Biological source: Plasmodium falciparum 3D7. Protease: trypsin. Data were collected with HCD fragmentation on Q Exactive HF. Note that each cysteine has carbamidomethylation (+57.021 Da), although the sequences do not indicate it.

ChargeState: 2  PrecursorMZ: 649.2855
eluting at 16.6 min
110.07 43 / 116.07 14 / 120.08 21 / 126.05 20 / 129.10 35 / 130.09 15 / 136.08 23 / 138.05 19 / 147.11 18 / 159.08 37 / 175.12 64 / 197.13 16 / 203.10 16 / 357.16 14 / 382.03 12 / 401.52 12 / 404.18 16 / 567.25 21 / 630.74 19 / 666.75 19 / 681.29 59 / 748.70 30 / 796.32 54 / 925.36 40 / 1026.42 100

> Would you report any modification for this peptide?
No.

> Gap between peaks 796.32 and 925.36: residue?
With a residue mass of 129.04, glutamate (E) matches the gap of 129.04.

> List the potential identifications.
TGITEDNYNDR
P(correct): 99%

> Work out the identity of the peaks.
[(136.08, "imm. Y"), (159.08, "b2"), (175.12, "y1"), (404.18, "y3"), (567.25, "y4"), (681.29, "y5"), (796.32, "y6"), (925.36, "y7"), (1026.42, "y8")]